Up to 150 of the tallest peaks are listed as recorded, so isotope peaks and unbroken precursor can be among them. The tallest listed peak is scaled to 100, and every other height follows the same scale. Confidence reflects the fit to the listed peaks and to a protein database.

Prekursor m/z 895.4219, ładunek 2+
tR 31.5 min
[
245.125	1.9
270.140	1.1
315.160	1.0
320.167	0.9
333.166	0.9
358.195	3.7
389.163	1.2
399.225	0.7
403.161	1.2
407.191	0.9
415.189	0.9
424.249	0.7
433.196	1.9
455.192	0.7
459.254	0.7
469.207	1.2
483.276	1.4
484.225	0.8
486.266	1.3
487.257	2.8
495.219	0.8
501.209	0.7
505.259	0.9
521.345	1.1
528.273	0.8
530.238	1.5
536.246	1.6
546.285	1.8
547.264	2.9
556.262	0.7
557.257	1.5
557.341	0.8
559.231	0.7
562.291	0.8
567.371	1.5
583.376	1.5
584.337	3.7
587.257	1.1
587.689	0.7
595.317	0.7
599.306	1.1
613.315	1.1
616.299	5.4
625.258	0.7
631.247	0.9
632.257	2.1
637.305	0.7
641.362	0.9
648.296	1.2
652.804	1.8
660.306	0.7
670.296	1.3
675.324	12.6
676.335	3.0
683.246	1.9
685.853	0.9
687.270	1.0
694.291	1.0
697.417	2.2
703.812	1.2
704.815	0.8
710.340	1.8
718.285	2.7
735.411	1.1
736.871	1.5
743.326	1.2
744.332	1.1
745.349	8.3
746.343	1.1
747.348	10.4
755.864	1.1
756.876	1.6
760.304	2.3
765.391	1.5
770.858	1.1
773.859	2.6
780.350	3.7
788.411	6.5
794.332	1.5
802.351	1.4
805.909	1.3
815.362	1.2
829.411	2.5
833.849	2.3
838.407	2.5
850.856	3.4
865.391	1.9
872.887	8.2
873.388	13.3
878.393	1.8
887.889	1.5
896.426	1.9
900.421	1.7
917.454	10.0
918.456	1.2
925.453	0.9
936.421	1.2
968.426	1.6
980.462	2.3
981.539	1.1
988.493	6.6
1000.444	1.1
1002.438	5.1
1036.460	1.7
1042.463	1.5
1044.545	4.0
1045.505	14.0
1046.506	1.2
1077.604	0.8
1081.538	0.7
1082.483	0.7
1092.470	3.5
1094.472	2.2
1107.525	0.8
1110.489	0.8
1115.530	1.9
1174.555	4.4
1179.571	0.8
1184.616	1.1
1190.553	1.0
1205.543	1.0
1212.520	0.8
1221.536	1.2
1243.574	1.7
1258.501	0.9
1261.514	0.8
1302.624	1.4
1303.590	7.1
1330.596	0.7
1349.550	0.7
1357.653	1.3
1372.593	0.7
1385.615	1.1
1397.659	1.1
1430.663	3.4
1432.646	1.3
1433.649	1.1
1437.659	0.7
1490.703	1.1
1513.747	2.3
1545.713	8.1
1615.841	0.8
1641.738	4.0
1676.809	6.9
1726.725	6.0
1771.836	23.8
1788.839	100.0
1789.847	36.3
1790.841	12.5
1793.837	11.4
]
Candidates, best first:
* LMLEEEGAEIELNDGK (confidence 99%)
PTMs: none
Formula: C75H124N18O30S
Monoisotopic mass: 1788.8451 Da
Explained intensity: 34%
Bonds covered: 11 of 15
Protein match: Eukaryotic translation initiation factor 3 subunit B (PRT1, A0A9W4XS54)
Species: Periconia digitata
Annotation: 433.20: y4, 546.29: y5 +L, 675.32: y6 +E, 788.41: y7 +I, 917.45: y8 +E, 988.49: y9 +A, 1045.51: y10 +G, 1174.56: y11 +E, 1303.59: y12 +E, 1432.65: y13 +E, 1545.71: y14 +L, 487.26: b4, 616.30: b5 +E, 745.35: b6 +E, 802.35: b7 +G, 873.39: b8 +A, 1002.44: b9 +E, 1115.53: b10 +I, 1357.65: b12 +EL, 415.19: y4-H2O, 528.27: y5-H2O, 900.42: y8-NH3, 1789.85: precursor, 918.46: y8 M+1, 1046.51: y10 M+1, 1433.65: y13 M+1, 1790.84: precursor M+1

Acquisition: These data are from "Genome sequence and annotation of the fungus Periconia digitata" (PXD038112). Derived from Periconia digitata. Sample conditions: strain: Y3 (CNCM I-4278); material: mycelium. The digesting enzyme was trypsin. The spectra were recorded on timsTOF Pro.